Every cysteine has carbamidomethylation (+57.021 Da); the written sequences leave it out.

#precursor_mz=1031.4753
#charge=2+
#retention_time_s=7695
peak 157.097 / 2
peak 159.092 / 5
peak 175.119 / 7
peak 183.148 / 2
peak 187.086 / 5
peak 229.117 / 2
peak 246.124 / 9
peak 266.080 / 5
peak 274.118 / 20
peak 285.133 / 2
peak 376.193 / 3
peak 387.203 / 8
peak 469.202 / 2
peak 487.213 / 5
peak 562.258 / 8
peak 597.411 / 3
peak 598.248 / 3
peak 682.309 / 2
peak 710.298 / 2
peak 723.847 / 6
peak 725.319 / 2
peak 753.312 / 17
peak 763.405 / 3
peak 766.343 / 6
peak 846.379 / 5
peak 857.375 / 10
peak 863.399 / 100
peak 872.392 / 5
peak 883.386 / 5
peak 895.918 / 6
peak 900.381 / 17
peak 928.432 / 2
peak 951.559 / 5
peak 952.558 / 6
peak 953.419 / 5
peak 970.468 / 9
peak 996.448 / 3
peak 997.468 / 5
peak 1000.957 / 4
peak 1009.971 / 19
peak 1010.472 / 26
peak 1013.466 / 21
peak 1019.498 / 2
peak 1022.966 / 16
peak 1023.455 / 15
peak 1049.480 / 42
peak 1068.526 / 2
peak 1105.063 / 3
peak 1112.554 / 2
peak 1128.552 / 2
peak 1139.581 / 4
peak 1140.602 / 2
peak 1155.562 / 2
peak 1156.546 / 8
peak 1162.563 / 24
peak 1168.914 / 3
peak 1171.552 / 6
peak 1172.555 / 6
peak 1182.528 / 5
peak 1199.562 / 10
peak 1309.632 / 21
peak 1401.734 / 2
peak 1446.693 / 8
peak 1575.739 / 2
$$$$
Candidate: [Carbamyl]-LDNTEHFLWPGFGENSR (prob. 0.85)
From protein: phosphoenolpyruvate carboxykinase (GTP) (NEMVEDRAFT_v1g166171, A7S417)
Protein's organism: Nematostella vectensis
Residues the ladder does not order: N3-T4, G11-F12, G13-E14, N15-S16
Matched peaks: 175.12 y1 | 376.19 y3 | 562.26 y5 | 766.34 y7 | 863.40 y8 | 1049.48 y9 | 1162.56 y10 | 1309.63 y11 | 1446.69 y12 | 723.85 y12++ | 1575.74 y13 | 895.92 y15++ | 953.42 y16++ | 157.10 b1 | 487.21 b4 | 753.31 b6 | 900.38 b7 | 1013.47 b8 | 1199.56 b9 | 846.38 y8-NH3 | 469.20 b4-H2O | 598.25 b5-H2O | 996.45 b8-NH3 | 1182.53 b9-NH3 | 725.32 a6 | 872.39 a7 | 1171.55 a9 | 1022.97 precursor-NH3++ | 285.13 int(HF) | 159.09 imm W | 1172.56 a9 isotope

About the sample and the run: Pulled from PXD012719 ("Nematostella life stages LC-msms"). Origin (species): Nematostella vectensis. Eggs dejellied with cysteine; lysis in 8 M urea/ammonium bicarbonate, DTT/iodoacetamide, trypsin digestion, C18 StageTip desalting; nanoUHPLC 180-min gradient on 50 cm PepMap C18, Q Exactive Plus, data-dependent top-15 HCD. Protease for the digest: trypsin. Fragmentation method: HCD.